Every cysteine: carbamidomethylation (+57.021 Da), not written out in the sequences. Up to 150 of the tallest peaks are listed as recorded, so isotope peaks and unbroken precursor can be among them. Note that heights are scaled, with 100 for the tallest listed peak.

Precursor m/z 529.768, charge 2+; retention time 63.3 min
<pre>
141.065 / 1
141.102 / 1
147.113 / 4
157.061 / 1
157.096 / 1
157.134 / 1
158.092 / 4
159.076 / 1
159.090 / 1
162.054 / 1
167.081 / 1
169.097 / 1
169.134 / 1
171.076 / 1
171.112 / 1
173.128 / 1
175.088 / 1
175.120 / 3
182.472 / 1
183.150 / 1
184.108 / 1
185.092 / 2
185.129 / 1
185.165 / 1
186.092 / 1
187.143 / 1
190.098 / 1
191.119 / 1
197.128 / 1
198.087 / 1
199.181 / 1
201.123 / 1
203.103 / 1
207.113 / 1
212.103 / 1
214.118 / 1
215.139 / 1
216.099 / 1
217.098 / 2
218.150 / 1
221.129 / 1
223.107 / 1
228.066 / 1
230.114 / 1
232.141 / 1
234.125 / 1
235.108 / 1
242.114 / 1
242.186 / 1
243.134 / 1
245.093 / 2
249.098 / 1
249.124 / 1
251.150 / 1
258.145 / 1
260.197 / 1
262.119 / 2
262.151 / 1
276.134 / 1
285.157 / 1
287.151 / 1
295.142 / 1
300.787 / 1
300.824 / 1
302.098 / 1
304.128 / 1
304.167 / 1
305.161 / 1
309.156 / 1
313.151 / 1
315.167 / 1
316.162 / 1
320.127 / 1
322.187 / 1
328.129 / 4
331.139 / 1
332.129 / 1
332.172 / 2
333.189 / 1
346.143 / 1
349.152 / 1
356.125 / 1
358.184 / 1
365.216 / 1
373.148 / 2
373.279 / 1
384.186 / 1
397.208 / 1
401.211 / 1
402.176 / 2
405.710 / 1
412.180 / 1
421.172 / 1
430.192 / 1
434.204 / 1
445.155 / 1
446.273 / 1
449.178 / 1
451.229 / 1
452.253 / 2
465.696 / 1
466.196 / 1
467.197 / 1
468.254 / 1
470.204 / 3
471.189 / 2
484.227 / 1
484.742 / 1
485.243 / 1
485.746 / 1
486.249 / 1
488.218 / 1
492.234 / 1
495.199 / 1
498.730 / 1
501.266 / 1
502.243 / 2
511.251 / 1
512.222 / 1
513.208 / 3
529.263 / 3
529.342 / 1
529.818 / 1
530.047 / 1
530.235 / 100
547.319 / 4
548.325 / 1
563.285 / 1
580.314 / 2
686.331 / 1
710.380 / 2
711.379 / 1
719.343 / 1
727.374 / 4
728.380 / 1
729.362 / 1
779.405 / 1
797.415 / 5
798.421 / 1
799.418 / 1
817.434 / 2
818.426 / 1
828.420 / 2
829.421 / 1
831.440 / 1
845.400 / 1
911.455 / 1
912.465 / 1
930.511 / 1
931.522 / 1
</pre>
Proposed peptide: FNSYTLTGR - 99%
Mods: none
Formula: C47H71N13O15
Explained intensity: 14%
Backbone bonds with an ion: 8 of 8
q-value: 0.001
Neutral mass: 1057.521 Da
Residues whose order the peaks leave open: none
Marked peaks: 158.092 y1-17, 175.120 y1, 232.141 y2, 234.125 a2, 245.093 b2-17, 262.119 b2, 316.162 y3-17, 331.139 b3-18, 332.129 b3-17, 333.189 y3, 349.152 b3, 446.273 y4, 466.196 int. NSYT, 547.319 y5, 548.325 y5 13C, 710.380 y6, 711.379 y6 13C, 779.405 y7-18, 797.415 y7, 798.421 y7 13C, 799.418 y7 13C2, 911.455 y8, 912.465 y8 13C

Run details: In terms of species, the sample is from Rattus norvegicus. The sample: strain: Sprague-Dawley; material: liver; treatment: disulfiram; dose: 100 mg/kg body weight; medium: standard diet; time: 12 weeks. Digest: trypsin. The fragmentation method was HCD, and the measurements were made on Q Exactive.